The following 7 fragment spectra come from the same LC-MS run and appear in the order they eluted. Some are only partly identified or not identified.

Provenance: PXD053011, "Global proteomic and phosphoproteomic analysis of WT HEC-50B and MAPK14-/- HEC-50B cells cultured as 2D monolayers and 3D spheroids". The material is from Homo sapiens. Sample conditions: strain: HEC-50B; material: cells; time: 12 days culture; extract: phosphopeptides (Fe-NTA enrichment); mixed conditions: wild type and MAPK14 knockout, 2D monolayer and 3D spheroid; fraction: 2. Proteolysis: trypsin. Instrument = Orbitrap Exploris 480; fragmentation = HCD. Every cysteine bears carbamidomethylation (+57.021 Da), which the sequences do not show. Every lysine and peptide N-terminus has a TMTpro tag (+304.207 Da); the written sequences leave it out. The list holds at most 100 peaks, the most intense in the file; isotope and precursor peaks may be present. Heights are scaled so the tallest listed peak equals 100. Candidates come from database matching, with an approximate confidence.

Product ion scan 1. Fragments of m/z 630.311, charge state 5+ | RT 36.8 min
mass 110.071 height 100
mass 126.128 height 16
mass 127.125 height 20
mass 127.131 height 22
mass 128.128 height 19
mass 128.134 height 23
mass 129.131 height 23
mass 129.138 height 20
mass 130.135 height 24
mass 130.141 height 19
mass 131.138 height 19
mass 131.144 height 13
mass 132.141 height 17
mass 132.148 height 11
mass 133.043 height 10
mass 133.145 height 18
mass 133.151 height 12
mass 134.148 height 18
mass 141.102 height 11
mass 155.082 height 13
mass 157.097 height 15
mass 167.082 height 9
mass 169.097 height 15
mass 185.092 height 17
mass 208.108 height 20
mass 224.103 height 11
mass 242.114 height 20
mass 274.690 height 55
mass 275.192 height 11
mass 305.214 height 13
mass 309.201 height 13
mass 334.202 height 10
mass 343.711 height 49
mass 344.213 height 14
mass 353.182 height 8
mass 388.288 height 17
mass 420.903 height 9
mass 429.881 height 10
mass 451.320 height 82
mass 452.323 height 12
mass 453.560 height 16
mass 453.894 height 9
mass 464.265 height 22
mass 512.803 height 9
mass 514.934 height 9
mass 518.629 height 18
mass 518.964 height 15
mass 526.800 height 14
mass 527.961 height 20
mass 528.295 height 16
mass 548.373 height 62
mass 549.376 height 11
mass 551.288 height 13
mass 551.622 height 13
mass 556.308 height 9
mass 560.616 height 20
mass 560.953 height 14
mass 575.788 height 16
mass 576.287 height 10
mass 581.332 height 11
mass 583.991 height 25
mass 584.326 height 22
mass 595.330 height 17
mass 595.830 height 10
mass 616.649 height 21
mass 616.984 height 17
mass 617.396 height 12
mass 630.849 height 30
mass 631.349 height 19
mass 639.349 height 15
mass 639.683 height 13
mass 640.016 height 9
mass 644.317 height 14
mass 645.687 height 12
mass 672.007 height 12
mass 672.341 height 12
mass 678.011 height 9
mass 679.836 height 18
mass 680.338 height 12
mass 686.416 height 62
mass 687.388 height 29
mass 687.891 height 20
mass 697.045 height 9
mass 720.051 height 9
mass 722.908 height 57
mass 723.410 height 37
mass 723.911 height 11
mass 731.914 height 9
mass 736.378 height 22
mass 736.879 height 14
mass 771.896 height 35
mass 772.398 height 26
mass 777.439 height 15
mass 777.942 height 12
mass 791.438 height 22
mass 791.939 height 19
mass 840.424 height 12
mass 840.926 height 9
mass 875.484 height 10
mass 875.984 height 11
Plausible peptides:
1. RHS(ph)ASNLHALAHPAPSPGSCS(ph)PK [0.90]
2. RHSAS(ph)NLHALAHPAPSPGSCS(ph)PK [0.05]
The peaks do not settle the modification site.
Bonds covered: 10 of 22 | Taxon: Homo sapiens | Precursor neutral mass: 3146.519 Da
Identified fragments (top candidate): 110.071 [immonium H], 451.320 [y1], 548.373 [y2], 722.908 [b11-H3PO4^2], 274.690 [y2^2], 723.410 [b11-H3PO4^2 iso1], 771.896 [b11^2], 687.388 [b10-H3PO4^2], 772.398 [b11^2 iso1], 130.135 [reporter], 129.131 [reporter], 128.134 [reporter], 127.131 [reporter], 791.438 [b12-H3PO4^2], 736.378 [b10^2], 616.649 [b14^3], 129.138 [reporter], 242.114 [internal SPG], 560.616 [b12^3], 687.891 [b10-H3PO4^2 iso1], 127.125 [reporter], 128.128 [reporter], 131.138 [reporter], 791.939 [b12-H3PO4^2 iso1], 130.141 [reporter], 134.148 [reporter], 133.145 [reporter], 679.836 [b9^2], 595.330 [b8-H3PO4^2], 616.984 [b14^3 iso1], 185.092 [internal PS], 132.141 [reporter], 126.128 [reporter], 575.788 [b7^2], 453.560 [b9^3], 157.097 [internal PS-CO], 169.097 [internal PA], 560.953 [b12^3 iso1], 736.879 [b10^2 iso1], 644.317 [b8^2], 526.800 [b7-H3PO4^2], 309.201 [y3-H3PO4^2], 155.082 [internal PG], 305.214 [intact tag], 131.144 [reporter], 133.151 [reporter], 617.396 [y3-H3PO4], 452.323 [y1 iso1], 840.424 [b12^2], 680.338 [b9^2 iso1], 141.102 [internal PA-CO], 875.984 [b14-H3PO4^2 iso1], 132.148 [reporter], 224.103 [internal SPG-H2O], 275.192 [y2^2 iso1], 549.376 [y2 iso1], 723.911 [b11-H3PO4^2 iso2], 133.043 [immonium C(cam)], 595.830 [b8-H3PO4^2 iso1], 334.202 [b3-H3PO4^2], 875.484 [b14-H3PO4^2], 429.881 [b8^3], 576.287 [b7^2 iso1], 514.934 [b11^3], 678.011 [b16^3], 167.082 [internal PS-H2O], 840.926 [b12^2 iso1], 453.894 [b9^3 iso1], 353.182 [internal PAPS]

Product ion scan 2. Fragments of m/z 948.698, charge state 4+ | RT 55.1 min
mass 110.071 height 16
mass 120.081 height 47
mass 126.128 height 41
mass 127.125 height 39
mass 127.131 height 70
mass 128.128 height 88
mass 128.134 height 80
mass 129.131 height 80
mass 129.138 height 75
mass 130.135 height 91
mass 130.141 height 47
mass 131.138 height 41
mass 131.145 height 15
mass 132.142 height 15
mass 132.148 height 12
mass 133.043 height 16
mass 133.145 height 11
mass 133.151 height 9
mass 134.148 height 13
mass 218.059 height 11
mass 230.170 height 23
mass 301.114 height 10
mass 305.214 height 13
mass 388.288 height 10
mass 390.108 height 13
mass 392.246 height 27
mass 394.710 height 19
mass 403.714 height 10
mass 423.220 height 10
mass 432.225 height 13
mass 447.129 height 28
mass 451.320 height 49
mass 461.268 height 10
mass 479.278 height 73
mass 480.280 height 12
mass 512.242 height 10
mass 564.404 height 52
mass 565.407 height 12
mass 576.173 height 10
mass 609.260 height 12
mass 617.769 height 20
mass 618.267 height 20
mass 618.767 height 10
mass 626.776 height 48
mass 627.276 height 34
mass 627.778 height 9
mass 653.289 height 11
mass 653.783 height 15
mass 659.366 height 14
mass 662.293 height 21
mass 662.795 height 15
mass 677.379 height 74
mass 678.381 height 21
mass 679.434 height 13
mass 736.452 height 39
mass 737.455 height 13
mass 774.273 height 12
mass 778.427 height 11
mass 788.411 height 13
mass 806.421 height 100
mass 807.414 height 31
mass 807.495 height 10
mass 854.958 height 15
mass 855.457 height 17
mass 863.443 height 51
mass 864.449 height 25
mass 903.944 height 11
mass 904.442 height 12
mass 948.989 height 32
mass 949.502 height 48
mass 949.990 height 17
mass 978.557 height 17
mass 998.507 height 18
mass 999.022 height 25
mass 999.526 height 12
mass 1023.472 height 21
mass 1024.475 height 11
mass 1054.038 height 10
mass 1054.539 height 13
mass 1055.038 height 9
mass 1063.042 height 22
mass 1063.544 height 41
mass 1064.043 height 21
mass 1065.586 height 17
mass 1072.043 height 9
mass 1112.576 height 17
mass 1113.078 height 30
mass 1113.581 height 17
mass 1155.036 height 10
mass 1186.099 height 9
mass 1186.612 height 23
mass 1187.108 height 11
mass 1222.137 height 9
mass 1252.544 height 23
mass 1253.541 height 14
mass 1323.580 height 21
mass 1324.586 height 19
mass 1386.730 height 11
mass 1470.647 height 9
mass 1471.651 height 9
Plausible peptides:
1. SSPTEGCNDAFVEVGMPRS(ph)PSHSGNAGDLK [0.98]
Bonds covered: 19 of 29 | Taxon: Homo sapiens | Precursor neutral mass: 3790.763 Da
Identified fragments: 806.421 [b5], 130.135 [reporter], 128.128 [reporter], 128.134 [reporter], 129.131 [reporter], 129.138 [reporter], 677.379 [b4], 479.278 [b2], 127.131 [reporter], 564.404 [y2], 863.443 [b6], 451.320 [y1], 130.141 [reporter], 120.081 [immonium F], 131.138 [reporter], 126.128 [reporter], 1063.544 [y18-H3PO4^2 iso1], 736.452 [y4], 127.125 [reporter], 1113.078 [y19-H3PO4^2 iso1], 447.129 [internal GCND], 392.246 [b1], 864.449 [b6 iso1], 1252.544 [b9], 1063.042 [y18-H3PO4^2], 678.381 [b4 iso1], 1323.580 [b10], 1023.472 [b7], 1064.043 [y18-H3PO4^2 iso2], 1324.586 [b10 iso1], 1112.576 [y19-H3PO4^2], 1113.581 [y19-H3PO4^2 iso2], 855.457 [y14-H3PO4^2 iso1], 1065.586 [y8], 978.557 [y7], 110.071 [immonium H], 133.043 [immonium C(cam)], 132.142 [reporter], 131.145 [reporter], 854.958 [y14-H3PO4^2], 1253.541 [b9 iso1], 659.366 [b4-H2O], 788.411 [b5-H2O], 679.434 [y3], 737.455 [y4 iso1], 305.214 [intact tag], 134.148 [reporter], 390.108 [internal CND], 565.407 [y2 iso1], 480.280 [b2 iso1], 904.442 [y14^2 iso1], 132.148 [reporter], 133.145 [reporter], 903.944 [y14^2], 218.059 [internal GC], 1386.730 [y11], 1024.475 [b7 iso1], 778.427 [a5], 807.495 [y5], 301.114 [internal NDA], 461.268 [y6^2], 1470.647 [b11], 1471.651 [b11 iso1], 133.151 [reporter]

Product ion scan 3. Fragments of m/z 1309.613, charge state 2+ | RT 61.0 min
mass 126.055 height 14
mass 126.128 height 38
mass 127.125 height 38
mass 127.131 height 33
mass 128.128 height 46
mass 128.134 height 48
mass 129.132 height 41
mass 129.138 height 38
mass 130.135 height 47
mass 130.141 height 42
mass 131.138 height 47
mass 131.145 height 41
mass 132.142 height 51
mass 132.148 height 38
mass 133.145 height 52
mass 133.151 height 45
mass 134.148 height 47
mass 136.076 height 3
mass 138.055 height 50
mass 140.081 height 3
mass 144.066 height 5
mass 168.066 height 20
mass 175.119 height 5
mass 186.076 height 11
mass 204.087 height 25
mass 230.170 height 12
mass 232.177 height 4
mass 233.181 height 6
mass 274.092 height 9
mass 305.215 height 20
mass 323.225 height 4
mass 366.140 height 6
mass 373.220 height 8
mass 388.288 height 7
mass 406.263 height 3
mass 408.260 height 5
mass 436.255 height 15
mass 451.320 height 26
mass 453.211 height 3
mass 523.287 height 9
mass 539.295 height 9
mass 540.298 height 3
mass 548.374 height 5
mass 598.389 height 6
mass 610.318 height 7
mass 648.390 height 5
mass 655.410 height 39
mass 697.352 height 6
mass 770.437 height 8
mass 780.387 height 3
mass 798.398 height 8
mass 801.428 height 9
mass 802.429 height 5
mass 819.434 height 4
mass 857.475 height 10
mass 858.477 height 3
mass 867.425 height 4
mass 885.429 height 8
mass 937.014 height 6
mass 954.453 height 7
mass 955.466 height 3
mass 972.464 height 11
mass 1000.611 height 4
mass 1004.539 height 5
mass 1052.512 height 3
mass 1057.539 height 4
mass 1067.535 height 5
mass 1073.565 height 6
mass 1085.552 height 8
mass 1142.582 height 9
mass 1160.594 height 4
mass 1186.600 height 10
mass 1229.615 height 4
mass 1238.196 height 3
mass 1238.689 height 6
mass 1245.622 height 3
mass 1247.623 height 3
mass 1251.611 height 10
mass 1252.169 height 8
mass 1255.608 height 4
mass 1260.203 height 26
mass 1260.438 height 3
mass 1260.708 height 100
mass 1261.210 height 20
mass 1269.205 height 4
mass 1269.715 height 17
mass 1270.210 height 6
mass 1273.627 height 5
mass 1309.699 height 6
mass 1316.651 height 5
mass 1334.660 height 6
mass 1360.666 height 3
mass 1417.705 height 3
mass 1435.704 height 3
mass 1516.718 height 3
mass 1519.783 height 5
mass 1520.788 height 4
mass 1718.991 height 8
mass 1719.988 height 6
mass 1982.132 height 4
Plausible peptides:
1. MSSSTSSLTSSSS(ph)FSDGFK [0.85]
2. MSSSTSSLTSSS(ph)SFSDGFK [0.15]
The peaks do not settle the modification site.
Bonds covered: 17 of 18 | Taxon: Homo sapiens | Precursor neutral mass: 2617.211 Da
Identified fragments (top candidate): 133.145 [reporter], 132.142 [reporter], 128.134 [reporter], 131.138 [reporter], 134.148 [reporter], 130.135 [reporter], 128.128 [reporter], 133.151 [reporter], 130.141 [reporter], 131.145 [reporter], 129.132 [reporter], 655.410 [y3], 126.128 [reporter], 129.138 [reporter], 127.125 [reporter], 132.148 [reporter], 127.131 [reporter], 451.320 [y1], 305.215 [intact tag], 436.255 [b1], 972.464 [b7], 857.475 [y5], 1186.600 [b9], 523.287 [b2], 885.429 [b6], 1085.552 [b8], 798.398 [b5], 770.437 [y4], 954.453 [b7-H2O], 610.318 [b3], 697.352 [b4], 598.389 [y2], 1334.660 [y10-H3PO4], 1073.565 [y7-H3PO4], 1273.627 [b10], 408.260 [a1], 1004.539 [y6], 1067.535 [b8-H2O], 1160.594 [y8-H3PO4], 867.425 [b6-H2O], 1255.608 [b10-H2O], 1360.666 [b11], 780.387 [b5-H2O], 858.477 [y5 iso1], 1247.623 [y9-H3PO4], 1435.704 [y11-H3PO4], 1516.718 [b13-H3PO4]

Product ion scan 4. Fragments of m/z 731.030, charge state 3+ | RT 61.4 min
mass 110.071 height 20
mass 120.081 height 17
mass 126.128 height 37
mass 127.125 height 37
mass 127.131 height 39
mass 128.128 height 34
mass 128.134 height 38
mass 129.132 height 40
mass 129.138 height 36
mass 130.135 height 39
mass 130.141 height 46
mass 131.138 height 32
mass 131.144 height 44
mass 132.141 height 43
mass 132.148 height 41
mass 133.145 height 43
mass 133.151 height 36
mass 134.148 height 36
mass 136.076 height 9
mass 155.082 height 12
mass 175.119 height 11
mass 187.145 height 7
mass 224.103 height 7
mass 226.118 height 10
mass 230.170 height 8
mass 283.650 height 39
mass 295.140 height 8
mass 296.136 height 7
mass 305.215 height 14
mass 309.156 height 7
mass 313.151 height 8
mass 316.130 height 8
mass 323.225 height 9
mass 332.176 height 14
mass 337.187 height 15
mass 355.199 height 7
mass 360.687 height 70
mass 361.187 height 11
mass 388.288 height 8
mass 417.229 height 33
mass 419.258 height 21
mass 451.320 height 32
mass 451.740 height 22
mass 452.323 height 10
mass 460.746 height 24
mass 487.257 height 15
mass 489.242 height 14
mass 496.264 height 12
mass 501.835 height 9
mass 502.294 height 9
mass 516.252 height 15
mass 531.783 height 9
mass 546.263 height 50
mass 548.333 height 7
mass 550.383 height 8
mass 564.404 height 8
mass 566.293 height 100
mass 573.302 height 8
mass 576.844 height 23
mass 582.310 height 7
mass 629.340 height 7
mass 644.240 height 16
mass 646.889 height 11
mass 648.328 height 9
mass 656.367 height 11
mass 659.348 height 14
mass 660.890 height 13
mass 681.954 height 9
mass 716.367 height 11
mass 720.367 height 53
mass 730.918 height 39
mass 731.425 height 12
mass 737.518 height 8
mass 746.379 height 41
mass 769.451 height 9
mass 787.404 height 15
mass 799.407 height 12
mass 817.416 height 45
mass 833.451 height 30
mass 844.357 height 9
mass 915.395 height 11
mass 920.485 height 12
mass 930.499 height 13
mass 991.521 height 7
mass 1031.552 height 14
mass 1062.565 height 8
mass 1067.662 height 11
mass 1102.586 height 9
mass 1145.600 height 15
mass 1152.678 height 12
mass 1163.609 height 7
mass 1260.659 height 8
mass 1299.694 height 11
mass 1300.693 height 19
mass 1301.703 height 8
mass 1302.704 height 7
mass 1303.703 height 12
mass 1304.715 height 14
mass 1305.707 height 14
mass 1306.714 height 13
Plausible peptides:
1. NM(ox)PGLSAATLASLGGTS(ph)SR [0.40]
2. NM(ox)PGLSAATLASLGGTSS(ph)R [0.35]
3. NM(ox)PGLSAATLASLGGT(ph)SSR [0.20]
The peaks do not settle the modification site.
Taxon: Homo sapiens | Precursor neutral mass: 2190.068 Da
Identified fragments (top candidate): 566.293 [b2], 720.367 [b4], 546.263 [y6-H3PO4], 130.141 [reporter], 817.416 [y9-H3PO4], 131.144 [reporter], 132.141 [reporter], 133.145 [reporter], 746.379 [y8-H3PO4], 132.148 [reporter], 129.132 [reporter], 130.135 [reporter], 127.131 [reporter], 128.134 [reporter], 126.128 [reporter], 127.125 [reporter], 134.148 [reporter], 133.151 [reporter], 129.138 [reporter], 128.128 [reporter], 131.138 [reporter], 833.451 [b5], 419.258 [b1], 644.240 [y6], 1145.600 [b9-H2O], 1031.552 [y11-H3PO4], 659.348 [y7-H3PO4], 305.215 [intact tag], 489.242 [y5-H3PO4], 930.499 [y10-H3PO4], 920.485 [b6], 915.395 [y9], 656.367 [b4-CH4SO], 175.119 [y1], 1102.586 [y12-H3PO4], 502.294 [b2-CH4SO], 769.451 [b5-CH4SO], 844.357 [y8], 1260.659 [y14-H3PO4], 1062.565 [b8], 991.521 [b7], 355.199 [internal PGLS], 1163.609 [b9]

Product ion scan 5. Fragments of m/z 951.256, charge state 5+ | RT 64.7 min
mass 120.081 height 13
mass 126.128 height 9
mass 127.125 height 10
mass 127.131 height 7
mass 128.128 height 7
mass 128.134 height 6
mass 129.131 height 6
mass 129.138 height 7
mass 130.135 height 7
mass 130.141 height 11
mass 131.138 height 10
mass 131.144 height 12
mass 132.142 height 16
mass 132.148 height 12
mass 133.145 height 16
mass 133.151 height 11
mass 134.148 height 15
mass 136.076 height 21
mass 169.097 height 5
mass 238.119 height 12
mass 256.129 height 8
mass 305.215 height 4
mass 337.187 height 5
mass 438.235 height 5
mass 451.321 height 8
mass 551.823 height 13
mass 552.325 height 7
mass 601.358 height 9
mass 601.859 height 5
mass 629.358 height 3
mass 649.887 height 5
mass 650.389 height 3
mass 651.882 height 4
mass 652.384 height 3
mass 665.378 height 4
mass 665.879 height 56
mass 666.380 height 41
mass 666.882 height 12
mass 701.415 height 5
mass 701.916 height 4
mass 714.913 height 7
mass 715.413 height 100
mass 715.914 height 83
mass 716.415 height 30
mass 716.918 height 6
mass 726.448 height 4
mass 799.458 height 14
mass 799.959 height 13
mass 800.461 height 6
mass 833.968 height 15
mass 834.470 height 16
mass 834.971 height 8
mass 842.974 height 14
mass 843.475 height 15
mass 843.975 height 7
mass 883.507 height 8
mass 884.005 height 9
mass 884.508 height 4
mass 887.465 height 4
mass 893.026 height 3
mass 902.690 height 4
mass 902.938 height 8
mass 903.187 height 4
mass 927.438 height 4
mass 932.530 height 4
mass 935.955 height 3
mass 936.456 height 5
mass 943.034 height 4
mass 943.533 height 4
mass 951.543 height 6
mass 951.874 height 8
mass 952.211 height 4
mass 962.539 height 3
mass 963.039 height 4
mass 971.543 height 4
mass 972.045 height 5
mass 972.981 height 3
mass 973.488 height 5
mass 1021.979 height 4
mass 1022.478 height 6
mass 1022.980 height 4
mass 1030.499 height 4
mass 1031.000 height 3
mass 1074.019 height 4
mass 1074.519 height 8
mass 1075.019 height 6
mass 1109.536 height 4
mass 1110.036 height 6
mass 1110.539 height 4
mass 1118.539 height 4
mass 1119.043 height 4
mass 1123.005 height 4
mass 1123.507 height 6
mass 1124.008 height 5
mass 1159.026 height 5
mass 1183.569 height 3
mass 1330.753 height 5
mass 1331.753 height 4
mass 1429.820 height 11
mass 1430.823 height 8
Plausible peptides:
1. KYSDVEVPASVTGYSFASDGDSGTCS(ph)PLRHS(ph)FQK [0.80]
2. KYSDVEVPASVTGYSFASDGDS(ph)GTCSPLRHS(ph)FQK [0.10]
The peaks do not settle the modification site.
Taxon: Homo sapiens | Precursor neutral mass: 4751.244 Da
Identified fragments (top candidate): 715.413 [b7^2], 715.914 [b7^2 iso1], 665.879 [b6^2], 666.380 [b6^2 iso1], 716.415 [b7^2 iso2], 136.076 [immonium Y], 132.142 [reporter], 133.145 [reporter], 834.470 [b10-H2O^2 iso1], 134.148 [reporter], 843.475 [b10^2 iso1], 833.968 [b10-H2O^2], 842.974 [b10^2], 799.458 [b9^2], 799.959 [b9^2 iso1], 120.081 [immonium F], 551.823 [b4^2], 666.882 [b6^2 iso2], 132.148 [reporter], 131.144 [reporter], 238.119 [internal PAS-H2O], 133.151 [reporter], 1429.820 [b7], 130.141 [reporter], 131.138 [reporter], 127.125 [reporter], 126.128 [reporter], 884.005 [b11-H2O^2 iso1], 601.358 [b5^2], 834.971 [b10-H2O^2 iso2], 883.507 [b11-H2O^2], 1430.823 [b7 iso1], 451.321 [y1], 256.129 [internal PAS], 128.128 [reporter], 127.131 [reporter], 843.975 [b10^2 iso2], 552.325 [b4^2 iso1], 130.135 [reporter], 129.138 [reporter], 128.134 [reporter], 716.918 [b7^2 iso3], 1022.478 [y15-H3PO4^2 iso1], 800.461 [b9^2 iso2], 129.131 [reporter], 1123.507 [y17-H3PO4^2 iso1], 601.859 [b5^2 iso1], 1330.753 [b6], 972.045 [b13^2 iso1], 1124.008 [y17-H3PO4^2 iso2], 169.097 [internal PA], 649.887 [y8-H3PO4^2], 936.456 [y13-H3PO4^2 iso1], 1021.979 [y15-H3PO4^2], 971.543 [b13^2], 884.508 [b11-H2O^2 iso2], 963.039 [b13-H2O^2 iso1], 1022.980 [y15-H3PO4^2 iso2], 932.530 [y5-H3PO4], 726.448 [y3], 305.215 [intact tag], 943.533 [b12^2 iso1], 1030.499 [y5], 1123.005 [y17-H3PO4^2], 943.034 [b12^2], 1331.753 [b6 iso1], 962.539 [b13-H2O^2], 935.955 [y13-H3PO4^2], 650.389 [y8-H3PO4^2 iso1]

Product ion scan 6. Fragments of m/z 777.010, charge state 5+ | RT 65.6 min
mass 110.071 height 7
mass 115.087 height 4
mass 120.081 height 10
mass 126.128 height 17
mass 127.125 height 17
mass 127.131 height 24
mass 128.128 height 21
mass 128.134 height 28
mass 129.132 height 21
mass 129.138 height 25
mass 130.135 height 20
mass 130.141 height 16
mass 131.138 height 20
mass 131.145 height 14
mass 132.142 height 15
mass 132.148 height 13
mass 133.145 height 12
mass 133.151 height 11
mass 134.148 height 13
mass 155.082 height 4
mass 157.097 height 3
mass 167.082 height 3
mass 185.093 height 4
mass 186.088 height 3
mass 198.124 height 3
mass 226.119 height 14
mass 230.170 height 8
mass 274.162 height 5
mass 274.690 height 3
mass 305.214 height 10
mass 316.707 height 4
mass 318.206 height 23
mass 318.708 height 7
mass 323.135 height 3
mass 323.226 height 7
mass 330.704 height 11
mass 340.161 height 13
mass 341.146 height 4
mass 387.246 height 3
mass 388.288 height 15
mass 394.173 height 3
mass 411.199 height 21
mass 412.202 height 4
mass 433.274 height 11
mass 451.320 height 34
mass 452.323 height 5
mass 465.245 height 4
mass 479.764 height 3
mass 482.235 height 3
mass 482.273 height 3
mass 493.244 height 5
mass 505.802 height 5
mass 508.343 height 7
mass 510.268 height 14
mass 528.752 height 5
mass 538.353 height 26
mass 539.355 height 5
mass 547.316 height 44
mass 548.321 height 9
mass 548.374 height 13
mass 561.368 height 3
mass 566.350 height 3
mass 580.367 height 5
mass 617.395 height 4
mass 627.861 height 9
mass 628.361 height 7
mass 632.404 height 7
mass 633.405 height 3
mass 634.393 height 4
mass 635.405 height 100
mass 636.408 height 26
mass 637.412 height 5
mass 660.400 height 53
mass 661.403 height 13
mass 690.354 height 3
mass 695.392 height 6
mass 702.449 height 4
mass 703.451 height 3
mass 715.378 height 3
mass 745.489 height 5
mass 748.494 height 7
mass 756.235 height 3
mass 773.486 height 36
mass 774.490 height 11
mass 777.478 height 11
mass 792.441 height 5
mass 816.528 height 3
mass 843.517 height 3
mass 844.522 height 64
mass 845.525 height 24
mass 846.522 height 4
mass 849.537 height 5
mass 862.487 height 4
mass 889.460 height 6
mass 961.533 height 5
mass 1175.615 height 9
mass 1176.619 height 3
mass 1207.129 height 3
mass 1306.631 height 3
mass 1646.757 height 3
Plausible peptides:
1. QNLLAPQNAVS(ph)SEETNDFKQETLPSK [0.35]
2. QNLLAPQNAVSS(ph)EETNDFKQETLPSK [0.35]
3. QNLLAPQNAVSSEET(ph)NDFKQETLPSK [0.20]
The peaks do not settle the modification site.
Taxon: Homo sapiens | Precursor neutral mass: 3880.014 Da
Identified fragments (top candidate): 635.405 [y3], 844.522 [b5], 660.400 [b3], 547.316 [b2], 773.486 [b4], 451.320 [y1], 128.134 [reporter], 538.353 [y2], 636.408 [y3 iso1], 129.138 [reporter], 845.525 [b5 iso1], 127.131 [reporter], 318.206 [y3^2], 411.199 [internal APQN], 128.128 [reporter], 129.132 [reporter], 130.135 [reporter], 131.138 [reporter], 126.128 [reporter], 127.125 [reporter], 130.141 [reporter], 132.142 [reporter], 226.119 [internal PQ], 510.268 [internal PQNAV], 131.145 [reporter], 132.148 [reporter], 661.403 [b3 iso1], 340.161 [internal PQN], 134.148 [reporter], 133.145 [reporter], 774.490 [b4 iso1], 433.274 [b1], 133.151 [reporter], 305.214 [intact tag], 120.081 [immonium F], 548.321 [b2 iso1], 632.404 [a3], 318.708 [y3^2 iso1], 748.494 [y4], 637.412 [y3 iso2], 849.537 [y5], 539.355 [y2 iso1], 452.323 [y1 iso1], 745.489 [a4], 412.202 [internal APQN iso1], 617.395 [y3-H2O], 846.522 [b5 iso2], 185.093 [internal PS], 633.405 [a3 iso1], 157.097 [internal PS-CO], 816.528 [a5], 198.124 [internal PQ-CO], 167.082 [internal PS-H2O], 843.517 [y9^2], 186.088 [internal NA], 561.368 [internal KQ]

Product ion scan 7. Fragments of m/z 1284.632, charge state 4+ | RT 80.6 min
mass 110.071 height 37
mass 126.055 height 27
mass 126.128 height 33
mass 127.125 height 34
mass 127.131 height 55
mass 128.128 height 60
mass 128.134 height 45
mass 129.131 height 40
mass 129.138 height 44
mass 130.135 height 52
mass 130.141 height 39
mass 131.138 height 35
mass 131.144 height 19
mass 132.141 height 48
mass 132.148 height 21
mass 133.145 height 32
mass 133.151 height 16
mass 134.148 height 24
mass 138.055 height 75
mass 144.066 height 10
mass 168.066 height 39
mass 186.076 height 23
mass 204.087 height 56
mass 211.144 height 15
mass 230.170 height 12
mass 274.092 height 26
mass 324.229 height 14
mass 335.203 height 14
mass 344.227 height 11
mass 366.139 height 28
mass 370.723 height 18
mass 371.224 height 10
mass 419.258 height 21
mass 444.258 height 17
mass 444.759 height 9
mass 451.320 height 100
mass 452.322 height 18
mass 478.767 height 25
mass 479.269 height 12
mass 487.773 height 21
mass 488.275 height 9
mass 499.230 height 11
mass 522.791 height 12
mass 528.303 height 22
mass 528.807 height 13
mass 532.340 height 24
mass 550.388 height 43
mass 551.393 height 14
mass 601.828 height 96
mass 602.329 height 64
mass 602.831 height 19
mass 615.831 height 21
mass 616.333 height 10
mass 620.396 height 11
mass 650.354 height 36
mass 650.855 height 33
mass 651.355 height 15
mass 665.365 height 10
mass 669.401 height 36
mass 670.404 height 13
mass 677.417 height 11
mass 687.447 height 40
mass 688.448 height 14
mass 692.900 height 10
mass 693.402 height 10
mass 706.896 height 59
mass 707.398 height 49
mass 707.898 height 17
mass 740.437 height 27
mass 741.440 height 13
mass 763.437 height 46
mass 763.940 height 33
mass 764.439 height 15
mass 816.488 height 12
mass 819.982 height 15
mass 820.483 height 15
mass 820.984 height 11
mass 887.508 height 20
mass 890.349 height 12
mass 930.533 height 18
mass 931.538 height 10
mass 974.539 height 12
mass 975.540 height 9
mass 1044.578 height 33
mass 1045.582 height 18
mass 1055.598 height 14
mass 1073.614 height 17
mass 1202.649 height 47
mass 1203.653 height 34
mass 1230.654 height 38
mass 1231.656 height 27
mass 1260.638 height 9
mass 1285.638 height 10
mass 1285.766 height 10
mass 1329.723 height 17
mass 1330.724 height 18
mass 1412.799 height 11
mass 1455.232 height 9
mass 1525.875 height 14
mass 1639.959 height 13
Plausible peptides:
1. NLHAFSVEPLLIYPTHYTGDDGYVS(ph)DTETSVVWNNEHVK [0.30]
2. NLHAFSVEPLLIYPT(ph)HYTGDDGYVSDTETSVVWNNEHVK [0.25]
3. NLHAFSVEPLLIYPTHYT(ph)GDDGYVSDTETSVVWNNEHVK [0.20]
4. NLHAFSVEPLLIYPTHYTGDDGYVSDT(ph)ETSVVWNNEHVK [0.15]
The peaks do not settle the modification site.
Taxon: Homo sapiens | Precursor neutral mass: 5134.499 Da
Identified fragments (top candidate): 451.320 [y1], 601.828 [b8^2], 602.329 [b8^2 iso1], 128.128 [reporter], 706.896 [b10^2], 127.131 [reporter], 130.135 [reporter], 707.398 [b10^2 iso1], 132.141 [reporter], 1202.649 [b8], 763.437 [b11^2], 128.134 [reporter], 129.138 [reporter], 550.388 [y2], 129.131 [reporter], 687.447 [y3], 130.141 [reporter], 1230.654 [y7], 110.071 [immonium H], 650.354 [b9^2], 669.401 [b3], 131.138 [reporter], 1203.653 [b8 iso1], 127.125 [reporter], 126.128 [reporter], 763.940 [b11^2 iso1], 650.855 [b9^2 iso1], 1044.578 [y6], 133.145 [reporter], 1231.656 [y7 iso1], 740.437 [b4], 478.767 [b6-H2O^2], 134.148 [reporter], 532.340 [b2], 528.303 [b7-H2O^2], 132.148 [reporter], 419.258 [b1], 487.773 [b6^2], 615.831 [y7^2], 887.508 [b5], 602.831 [b8^2 iso2], 131.144 [reporter], 1045.582 [y6 iso1], 930.533 [y5], 452.322 [y1 iso1], 370.723 [b4^2], 1330.724 [y8 iso1], 444.258 [b5^2], 707.898 [b10^2 iso2], 1329.723 [y8], 1073.614 [b7], 133.151 [reporter], 819.982 [b12^2], 651.355 [b9^2 iso2], 820.483 [b12^2 iso1], 764.439 [b11^2 iso2], 211.144 [internal PL], 551.393 [y2 iso1], 324.229 [internal PLL], 688.448 [y3 iso1], 1055.598 [b7-H2O], 1525.875 [b11], 335.203 [b3^2], 741.440 [b4 iso1], 670.404 [b3 iso1], 528.807 [b7-H2O^2 iso1], 974.539 [b6], 816.488 [y4], 479.269 [b6-H2O^2 iso1], 522.791 [y6^2], 499.230 [internal YPTH], 820.984 [b12^2 iso2], 344.227 [y3^2], 931.538 [y5 iso1], 371.224 [b4^2 iso1], 616.333 [y7^2 iso1], 665.365 [y8^2], 488.275 [b6^2 iso1], 444.759 [b5^2 iso1], 975.540 [b6 iso1]